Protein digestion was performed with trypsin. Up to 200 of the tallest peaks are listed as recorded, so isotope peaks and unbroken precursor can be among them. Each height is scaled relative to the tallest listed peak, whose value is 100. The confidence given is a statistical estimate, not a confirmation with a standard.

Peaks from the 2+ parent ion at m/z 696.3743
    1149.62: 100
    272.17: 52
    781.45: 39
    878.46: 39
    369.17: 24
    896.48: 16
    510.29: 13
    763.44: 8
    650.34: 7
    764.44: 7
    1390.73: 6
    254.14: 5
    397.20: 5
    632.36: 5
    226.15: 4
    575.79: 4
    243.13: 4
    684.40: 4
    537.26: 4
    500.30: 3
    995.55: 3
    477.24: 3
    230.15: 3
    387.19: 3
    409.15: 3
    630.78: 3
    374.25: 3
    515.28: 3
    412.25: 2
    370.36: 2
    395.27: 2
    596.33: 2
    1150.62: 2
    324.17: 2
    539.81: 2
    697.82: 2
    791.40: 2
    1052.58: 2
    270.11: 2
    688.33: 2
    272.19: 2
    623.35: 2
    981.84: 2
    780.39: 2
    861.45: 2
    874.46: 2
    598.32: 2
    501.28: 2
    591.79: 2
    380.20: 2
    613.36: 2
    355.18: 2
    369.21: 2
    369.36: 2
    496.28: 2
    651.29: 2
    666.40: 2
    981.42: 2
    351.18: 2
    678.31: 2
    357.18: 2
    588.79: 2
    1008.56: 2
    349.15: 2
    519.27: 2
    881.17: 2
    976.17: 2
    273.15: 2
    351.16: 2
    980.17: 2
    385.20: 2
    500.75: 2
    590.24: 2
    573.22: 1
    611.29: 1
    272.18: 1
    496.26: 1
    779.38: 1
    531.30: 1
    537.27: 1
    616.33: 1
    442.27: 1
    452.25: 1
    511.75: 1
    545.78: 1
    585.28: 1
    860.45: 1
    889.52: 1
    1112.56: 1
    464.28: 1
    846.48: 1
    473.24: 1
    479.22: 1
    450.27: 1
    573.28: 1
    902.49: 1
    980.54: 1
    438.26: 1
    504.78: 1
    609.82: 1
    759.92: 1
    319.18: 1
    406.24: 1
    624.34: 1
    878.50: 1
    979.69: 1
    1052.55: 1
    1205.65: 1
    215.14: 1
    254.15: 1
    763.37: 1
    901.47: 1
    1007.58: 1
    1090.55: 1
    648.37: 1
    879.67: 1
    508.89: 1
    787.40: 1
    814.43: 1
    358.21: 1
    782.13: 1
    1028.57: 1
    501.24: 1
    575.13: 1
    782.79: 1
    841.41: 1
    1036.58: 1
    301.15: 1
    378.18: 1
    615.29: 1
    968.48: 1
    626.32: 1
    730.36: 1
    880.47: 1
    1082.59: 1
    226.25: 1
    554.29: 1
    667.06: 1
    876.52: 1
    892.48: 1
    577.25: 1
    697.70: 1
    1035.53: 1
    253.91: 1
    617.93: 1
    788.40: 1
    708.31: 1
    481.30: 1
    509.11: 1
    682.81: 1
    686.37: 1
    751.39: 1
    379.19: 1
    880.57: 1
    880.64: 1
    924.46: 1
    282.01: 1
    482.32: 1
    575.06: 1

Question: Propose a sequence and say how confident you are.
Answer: {"ELPGVDPAILDPR": 0.99}

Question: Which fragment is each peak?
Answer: 1149.62: y11, 272.17: y2, 781.45: y7, 878.46: y8-H2O, 369.17: internal PGVD, 896.48: y8, 510.29: internal PAILD, 763.44: y7-H2O, 764.44: y7-H2O isotope, 397.20: b4, 243.13: b2, 684.40: y6, 995.55: y9, 387.19: y3, 596.33: y5-NH3, 1150.62: y11 isotope, 1052.58: y10, 623.35: y12-NH3++, 874.46: b9-H2O, 613.36: y5, 369.21: a4, 496.28: b5, 666.40: y6-H2O, 611.29: b6, 779.38: b8, 215.14: a2, 892.48: b9, 1035.53: y10-NH3, 751.39: a8, 379.19: b4-H2O

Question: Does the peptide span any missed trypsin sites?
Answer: Missed sites: 0.

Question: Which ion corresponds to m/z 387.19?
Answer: m/z 387.19 is due to y3, that is, the last 3 residues (DPR), charge 1+.

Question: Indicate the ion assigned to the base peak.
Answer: The peak at m/z 1149.62 belongs to y11, i.e. the last 11 residues (PGVDPAILDPR), charge 1+.